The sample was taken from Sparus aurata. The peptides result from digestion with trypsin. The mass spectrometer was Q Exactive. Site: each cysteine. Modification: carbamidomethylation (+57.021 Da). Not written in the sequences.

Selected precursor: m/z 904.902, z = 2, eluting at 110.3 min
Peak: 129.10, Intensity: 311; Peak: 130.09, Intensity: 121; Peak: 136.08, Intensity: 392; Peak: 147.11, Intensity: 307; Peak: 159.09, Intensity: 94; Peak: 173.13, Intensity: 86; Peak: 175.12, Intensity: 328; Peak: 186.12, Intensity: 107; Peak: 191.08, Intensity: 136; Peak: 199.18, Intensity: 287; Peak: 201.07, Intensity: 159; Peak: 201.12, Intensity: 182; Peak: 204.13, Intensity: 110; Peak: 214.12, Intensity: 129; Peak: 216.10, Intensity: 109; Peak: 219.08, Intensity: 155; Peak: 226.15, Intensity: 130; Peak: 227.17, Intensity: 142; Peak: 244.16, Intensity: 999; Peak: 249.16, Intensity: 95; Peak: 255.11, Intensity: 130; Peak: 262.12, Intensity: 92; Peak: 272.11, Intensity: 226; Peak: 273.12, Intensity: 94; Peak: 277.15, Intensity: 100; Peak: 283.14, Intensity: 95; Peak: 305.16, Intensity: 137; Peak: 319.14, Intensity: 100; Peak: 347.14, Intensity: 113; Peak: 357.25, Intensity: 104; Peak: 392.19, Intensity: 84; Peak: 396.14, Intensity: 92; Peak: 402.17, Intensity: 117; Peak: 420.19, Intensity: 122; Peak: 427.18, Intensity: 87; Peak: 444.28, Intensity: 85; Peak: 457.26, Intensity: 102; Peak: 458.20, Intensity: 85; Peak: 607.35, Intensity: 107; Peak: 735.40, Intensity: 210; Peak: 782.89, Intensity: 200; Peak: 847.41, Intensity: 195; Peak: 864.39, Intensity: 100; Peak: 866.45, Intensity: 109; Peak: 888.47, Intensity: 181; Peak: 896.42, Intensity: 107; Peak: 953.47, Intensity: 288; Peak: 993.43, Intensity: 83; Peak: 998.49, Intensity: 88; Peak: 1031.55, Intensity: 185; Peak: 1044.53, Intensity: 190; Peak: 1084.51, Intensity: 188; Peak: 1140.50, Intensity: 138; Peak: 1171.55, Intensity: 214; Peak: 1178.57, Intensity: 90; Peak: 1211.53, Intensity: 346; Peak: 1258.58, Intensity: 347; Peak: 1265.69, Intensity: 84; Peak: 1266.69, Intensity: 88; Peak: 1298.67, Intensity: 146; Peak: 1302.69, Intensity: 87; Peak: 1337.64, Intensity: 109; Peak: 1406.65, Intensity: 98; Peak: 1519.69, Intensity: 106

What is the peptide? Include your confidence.
MSAGGFSSMSMGAYSIPK
Reliability: secure, 99%

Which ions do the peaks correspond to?
147.11 is y1, 244.16 is y2, 357.25 is y3, 444.28 is y4, 607.35 is y5, 735.40 is y7, 866.45 is y8, 953.47 is y9, 1084.51 is y10, 1171.55 is y11, 1258.58 is y12, 1519.69 is y15, 219.08 is b2, 347.14 is b4, 129.10 is y1-H2O, 130.09 is y1-NH3, 226.15 is y2-H2O, 201.07 is b2-H2O, 272.11 is b3-H2O, 191.08 is a2, 262.12 is a3, 319.14 is a4, 173.13 is internal SI-CO, 201.12 is internal SI, 216.10 is internal SAG, 273.12 is internal SAGG, 136.08 is imm Y